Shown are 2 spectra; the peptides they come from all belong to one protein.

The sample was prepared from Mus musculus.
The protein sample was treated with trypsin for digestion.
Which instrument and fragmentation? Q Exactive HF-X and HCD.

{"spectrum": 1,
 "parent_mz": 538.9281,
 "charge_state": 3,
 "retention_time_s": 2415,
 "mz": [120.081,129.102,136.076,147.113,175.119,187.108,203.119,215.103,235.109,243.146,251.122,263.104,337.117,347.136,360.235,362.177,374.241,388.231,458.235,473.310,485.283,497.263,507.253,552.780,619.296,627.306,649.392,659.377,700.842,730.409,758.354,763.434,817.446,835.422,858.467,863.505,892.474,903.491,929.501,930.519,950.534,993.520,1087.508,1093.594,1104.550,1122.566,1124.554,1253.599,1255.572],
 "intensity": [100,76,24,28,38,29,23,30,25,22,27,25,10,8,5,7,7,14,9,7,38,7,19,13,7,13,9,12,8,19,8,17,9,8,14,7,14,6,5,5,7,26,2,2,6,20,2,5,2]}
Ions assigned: 120.081 = imm(F), 129.102 = y1-H2O+, 147.113 = y1+, 187.108 = a2+, 215.103 = b2+, 235.109 = internal DF-CO, 263.104 = internal DF, 497.263 = y9++, 552.780 = y10-H2O++, 627.306 = y11++, 649.392 = y6+, 700.842 = y12++, 758.354 = y13++, 763.434 = y7+, 892.474 = y8+, 993.520 = y9+, 1104.550 = y10-H2O+, 1122.566 = y10+, 1253.599 = y11+
Proposed peptide: VDFMETENSSSIKK (confidence 0.99)

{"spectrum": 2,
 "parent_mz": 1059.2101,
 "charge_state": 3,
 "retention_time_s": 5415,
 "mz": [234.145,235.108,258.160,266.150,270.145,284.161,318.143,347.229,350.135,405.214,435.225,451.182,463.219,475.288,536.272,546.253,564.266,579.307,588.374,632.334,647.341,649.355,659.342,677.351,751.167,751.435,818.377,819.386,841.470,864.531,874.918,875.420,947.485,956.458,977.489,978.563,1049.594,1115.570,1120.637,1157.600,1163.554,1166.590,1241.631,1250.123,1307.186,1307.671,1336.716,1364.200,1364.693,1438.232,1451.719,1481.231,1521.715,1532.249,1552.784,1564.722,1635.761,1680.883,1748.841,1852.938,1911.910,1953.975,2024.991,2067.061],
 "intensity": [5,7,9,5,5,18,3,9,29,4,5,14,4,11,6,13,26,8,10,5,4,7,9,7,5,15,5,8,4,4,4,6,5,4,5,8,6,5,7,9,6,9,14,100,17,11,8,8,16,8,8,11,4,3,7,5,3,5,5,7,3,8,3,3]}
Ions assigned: 234.145 = y2+, 235.108 = internal SF, 270.145 = internal PAT, 284.161 = b3-H2O+, 347.229 = y3+, 350.135 = internal SFD, 405.214 = internal YLQ, 435.225 = internal YLTG, 451.182 = internal TSFD, 463.219 = internal SFDI, 475.288 = y4+, 536.272 = a5+, 546.253 = b5-H2O+, 564.266 = b5+, 588.374 = y5+, 647.341 = internal PATYLT, 649.355 = a6+, 659.342 = b6-H2O+, 677.351 = b6+, 751.435 = y6+, 977.489 = y18++, 978.563 = y8+, 1049.594 = y9+, 1115.570 = y20++, 1120.637 = y10+, 1241.631 = y23-NH3++, 1250.123 = y23++, 1336.716 = y12+, 1364.200 = y25++, 1364.693 = y25++ 13C, 1481.231 = y27++, 1552.784 = y14+, 1680.883 = y15+, 1852.938 = y17+, 1953.975 = y18+, 2067.061 = y19+
Proposed peptide: LTSFDIPATYLTGDKTDSEAANIYLQLSK (confidence 0.99)

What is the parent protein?
RecQ-like DNA helicase BLM (Blm, O88700).

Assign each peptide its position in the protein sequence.
LTSFDIPATYLTGDKTDSEAANIYLQLSK (735-763), VDFMETENSSSIKK (1192-1205).

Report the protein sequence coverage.
43 of 1416 residues; coverage 3%.